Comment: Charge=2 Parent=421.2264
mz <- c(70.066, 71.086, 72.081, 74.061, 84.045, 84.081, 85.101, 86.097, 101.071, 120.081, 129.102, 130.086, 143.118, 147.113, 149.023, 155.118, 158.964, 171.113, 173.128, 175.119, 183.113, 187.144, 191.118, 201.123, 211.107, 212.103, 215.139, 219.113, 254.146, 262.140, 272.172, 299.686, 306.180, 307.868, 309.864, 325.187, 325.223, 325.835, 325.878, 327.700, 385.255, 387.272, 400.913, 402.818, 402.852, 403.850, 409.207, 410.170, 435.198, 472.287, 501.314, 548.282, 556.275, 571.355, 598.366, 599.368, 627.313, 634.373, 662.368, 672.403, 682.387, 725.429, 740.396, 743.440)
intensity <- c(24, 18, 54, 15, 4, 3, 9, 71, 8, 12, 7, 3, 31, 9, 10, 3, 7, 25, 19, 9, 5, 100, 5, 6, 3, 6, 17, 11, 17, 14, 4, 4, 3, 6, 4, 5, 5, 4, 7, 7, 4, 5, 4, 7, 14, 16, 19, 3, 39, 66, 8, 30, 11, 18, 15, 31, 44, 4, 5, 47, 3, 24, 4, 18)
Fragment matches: 147.113 y1; 262.140 y2; 409.207 y3; 556.275 y4; 627.313 y5; 740.396 y6; 215.139 b2; 129.102 y1-H2O; 130.086 y1-NH3; 74.061 a1; 187.144 a2; 410.170 int. FFD; 84.081 immonium K-NH3; 86.097 immonium L/I; 120.081 immonium F
Top candidate: TLAFFDK (confident)
PTMs: none
Molecular formula: C41H60N8O11
Mass error: +0.1 ppm
Matched intensity: 33%
Bond coverage: 6 of 6
Taxon: Nitrososphaera viennensis
Precursor neutral mass: 840.438 Da
Stretches of unproven order: none

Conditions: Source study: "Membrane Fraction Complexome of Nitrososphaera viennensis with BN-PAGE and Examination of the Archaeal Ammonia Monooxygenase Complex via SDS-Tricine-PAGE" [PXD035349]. The sample material stems from Nitrososphaera viennensis EN76. Membrane fractions were isolated by ultracentrifugation, solubilised with DDM and separated by 3-12% BN-PAGE or 15% SDS-Tricine-PAGE. Gel bands were reduced, alkylated and digested with trypsin, chymotrypsin or GluC, then desalted on C18 StageTips. Analysis by nanoLC-MS/MS on a Q Exactive HF-X with HCD. Proteins were cut into peptides with trypsin. Peaks come from MaxQuant's processed lists, in which most multiply charged fragments are given as 1+.